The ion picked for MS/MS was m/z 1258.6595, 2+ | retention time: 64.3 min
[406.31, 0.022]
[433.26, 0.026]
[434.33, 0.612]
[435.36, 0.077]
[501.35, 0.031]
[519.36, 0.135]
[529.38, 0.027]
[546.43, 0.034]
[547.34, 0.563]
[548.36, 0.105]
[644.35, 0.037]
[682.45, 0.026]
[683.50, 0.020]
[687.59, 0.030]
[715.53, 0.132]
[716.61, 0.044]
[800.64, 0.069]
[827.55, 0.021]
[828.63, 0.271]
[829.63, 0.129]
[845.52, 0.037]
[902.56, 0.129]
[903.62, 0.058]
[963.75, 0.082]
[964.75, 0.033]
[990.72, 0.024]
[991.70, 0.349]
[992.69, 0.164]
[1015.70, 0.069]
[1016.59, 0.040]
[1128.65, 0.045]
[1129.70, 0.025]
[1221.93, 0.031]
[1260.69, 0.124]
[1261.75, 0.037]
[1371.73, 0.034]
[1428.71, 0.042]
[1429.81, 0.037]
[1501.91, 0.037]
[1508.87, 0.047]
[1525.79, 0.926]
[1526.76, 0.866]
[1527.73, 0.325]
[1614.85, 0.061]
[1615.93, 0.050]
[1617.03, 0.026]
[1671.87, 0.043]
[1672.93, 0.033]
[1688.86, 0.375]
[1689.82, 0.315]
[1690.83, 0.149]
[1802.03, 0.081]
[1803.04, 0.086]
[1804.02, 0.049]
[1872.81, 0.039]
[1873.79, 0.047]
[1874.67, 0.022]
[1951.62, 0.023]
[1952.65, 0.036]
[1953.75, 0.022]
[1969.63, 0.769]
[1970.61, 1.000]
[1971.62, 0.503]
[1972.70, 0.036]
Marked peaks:
435.36: y3
682.45: y5
845.52: y6
902.56: y7
1015.70: y8
1128.65: y9
1428.71: y12
1525.79: y13
1688.86: y14
1802.03: y15
434.33: b1
547.34: b2
644.35: b3
715.53: b4
828.63: b5
991.70: b6
1260.69: b9
1501.91: b11
1614.85: b12
827.55: y6-H2O
1508.87: y13-NH3
529.38: b2-H2O
406.31: a1
519.36: a2
687.59: a4
800.64: a5
963.75: a6
548.36: b2+i
716.61: b4+i
829.63: b5+i
903.62: y7+i
992.69: b6+i
1016.59: y8+i
1129.70: y9+i
1261.75: b9+i
1429.81: y12+i
1526.76: y13+i
1615.93: b12+i
1689.82: y14+i
1803.04: y15+i
Top candidate: [iTRAQ8plex]-EIPALYPGDQLLGYC[Carbamidomethyl]SLFR, confident
PTMs: an iTRAQ 8-plex tag on the N-terminus and carbamidomethylation on C15
Molecular formula: C109[13C]7H178N27[15N]O32S
Mass error: -1.7 ppm
Explained intensity: 66%
Backbone bonds with an ion: 14 of 18
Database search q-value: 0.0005
Protein: von Willebrand factor A domain containing 5B2 (Vwa5b2, D4A7U5)
Observed mass: 2515.304 Da
Order taken from the database: G8-D9, C15-S16, L17-R19

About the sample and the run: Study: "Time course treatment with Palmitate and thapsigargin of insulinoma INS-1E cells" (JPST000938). Origin (species): Rattus rattus. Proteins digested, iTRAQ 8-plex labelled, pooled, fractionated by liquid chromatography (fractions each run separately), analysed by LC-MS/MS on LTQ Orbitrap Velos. Recorded for this sample: material: INS-1E insulinoma cells; strain: INS-1E. Proteolytic enzyme: trypsin. These are CID spectra acquired on LTQ Orbitrap Velos. Expect fragment mass errors of up to 0.5 m/z.